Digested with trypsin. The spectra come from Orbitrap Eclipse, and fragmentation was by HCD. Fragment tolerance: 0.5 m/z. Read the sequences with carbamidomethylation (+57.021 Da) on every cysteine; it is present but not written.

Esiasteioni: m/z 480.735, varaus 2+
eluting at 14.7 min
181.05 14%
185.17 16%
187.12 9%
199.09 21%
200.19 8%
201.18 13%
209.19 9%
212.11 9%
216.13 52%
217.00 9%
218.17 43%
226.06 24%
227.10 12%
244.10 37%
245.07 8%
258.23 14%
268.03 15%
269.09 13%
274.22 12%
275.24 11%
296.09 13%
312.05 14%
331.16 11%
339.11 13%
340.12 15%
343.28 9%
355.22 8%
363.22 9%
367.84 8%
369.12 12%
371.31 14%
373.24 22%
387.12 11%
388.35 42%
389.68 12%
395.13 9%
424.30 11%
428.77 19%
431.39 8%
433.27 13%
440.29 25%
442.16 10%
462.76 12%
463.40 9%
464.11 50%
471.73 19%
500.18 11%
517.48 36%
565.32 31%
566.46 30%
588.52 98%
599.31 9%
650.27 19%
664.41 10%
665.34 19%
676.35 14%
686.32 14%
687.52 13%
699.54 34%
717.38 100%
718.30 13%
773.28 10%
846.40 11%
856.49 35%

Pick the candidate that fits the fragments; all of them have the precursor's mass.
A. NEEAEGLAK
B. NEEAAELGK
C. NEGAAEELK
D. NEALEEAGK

A

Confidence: very strong
Annotated peaks: {"717.38": "y7", "588.52": "y6", "216.13": "a2", "218.17": "y2", "388.35": "y4", "244.10": "b2", "517.48": "y5", "226.06": "b2-18", "373.24": "b3", "471.73": "precursor-18(2+)", "201.18": "y2-17", "718.30": "y7 13C", "331.16": "y3", "846.40": "y8", "355.22": "b3-18"}